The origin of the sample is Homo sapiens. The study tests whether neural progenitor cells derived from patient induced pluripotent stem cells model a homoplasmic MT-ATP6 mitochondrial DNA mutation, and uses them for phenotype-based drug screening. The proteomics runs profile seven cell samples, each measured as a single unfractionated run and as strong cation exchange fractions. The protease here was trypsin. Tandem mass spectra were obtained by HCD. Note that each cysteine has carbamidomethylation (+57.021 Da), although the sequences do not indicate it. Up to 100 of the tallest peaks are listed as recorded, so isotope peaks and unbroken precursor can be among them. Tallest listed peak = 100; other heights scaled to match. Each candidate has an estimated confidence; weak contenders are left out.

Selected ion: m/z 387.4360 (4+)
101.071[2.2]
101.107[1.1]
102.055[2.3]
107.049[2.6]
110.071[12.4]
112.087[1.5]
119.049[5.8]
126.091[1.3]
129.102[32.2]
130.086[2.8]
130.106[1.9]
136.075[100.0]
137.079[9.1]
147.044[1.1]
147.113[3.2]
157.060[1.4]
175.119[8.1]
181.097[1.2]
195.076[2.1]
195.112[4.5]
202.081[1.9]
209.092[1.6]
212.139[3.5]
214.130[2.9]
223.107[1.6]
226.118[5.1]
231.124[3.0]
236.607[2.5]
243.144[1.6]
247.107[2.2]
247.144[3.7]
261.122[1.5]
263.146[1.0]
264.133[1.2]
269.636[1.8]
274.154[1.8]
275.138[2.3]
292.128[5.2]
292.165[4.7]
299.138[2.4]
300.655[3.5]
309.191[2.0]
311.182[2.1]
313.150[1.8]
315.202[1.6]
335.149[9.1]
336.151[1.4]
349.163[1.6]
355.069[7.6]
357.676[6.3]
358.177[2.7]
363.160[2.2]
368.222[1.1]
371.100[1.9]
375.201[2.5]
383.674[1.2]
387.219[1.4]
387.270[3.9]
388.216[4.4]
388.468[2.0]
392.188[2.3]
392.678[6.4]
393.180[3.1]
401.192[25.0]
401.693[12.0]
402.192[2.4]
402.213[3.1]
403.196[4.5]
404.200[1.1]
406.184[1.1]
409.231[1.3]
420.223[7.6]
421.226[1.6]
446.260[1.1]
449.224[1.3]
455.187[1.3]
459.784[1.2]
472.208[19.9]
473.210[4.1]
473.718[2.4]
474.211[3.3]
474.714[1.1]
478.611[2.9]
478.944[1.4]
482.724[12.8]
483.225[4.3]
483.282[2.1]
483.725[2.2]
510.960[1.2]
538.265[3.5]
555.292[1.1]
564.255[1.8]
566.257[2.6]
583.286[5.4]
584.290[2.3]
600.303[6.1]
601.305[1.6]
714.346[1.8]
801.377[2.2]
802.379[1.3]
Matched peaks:
imm(Y) 136.075
y6++ 401.192
y3+ 472.208
y7++ 482.724
imm(H) 110.071
y6++ 13C 401.693
y2+ 335.149
imm(Y) 13C 137.079
y1+ 175.119
b3+ 420.223
y6-NH3++ 392.678
y5++ 357.676
y4+ 600.303
b4+ 583.286
internal YQ 292.128
b2+ 292.165
b3-NH3+ 403.196
y7++ 13C 483.225
y3+ 13C 473.210
y4++ 300.655
b8++ 538.265
b3-H2O+ 402.213
y6-NH3++ 13C 393.180
y5++ 13C 358.177
b4-NH3+ 566.257
y3++ 236.607
y7-H2O++ 473.718
y6++ 13C2 402.192
y6-H2O++ 392.188
b2-NH3+ 275.138
b4+ 13C 584.290
y7++ 13C2 483.725
y6+ 801.377
imm(Q) 101.071
internal SN 202.081
y5+ 714.346
b2-H2O+ 274.154
y8++ 564.255
y5-NH3++ 349.163
b3+ 13C 421.226
y4+ 13C 601.305
internal NK 243.144
imm(R-NH3) 112.087
y2+ 13C 336.151
y6+ 13C 802.379
internal YQ-CO 264.133
a4+ 555.292
a1+ 101.107
b3-NH3+ 13C 404.200
Candidates:
* KYQYYSNKHCR (prob. 99%)
Modifications: only the fixed ones
Chemical formula: C68H99N21O19S
Monoisotopic mass: 1545.7147 Da
Mass error: +0.1 ppm
Explained intensity: 69%
Backbone bonds with an ion: 9 of 10
From protein: Phospholipase A2, membrane associated (PLA2G2A, P14555)
Species: Homo sapiens
Precursor neutral mass: 1545.715 Da
Order not fixed by the main ion series: K1-Y2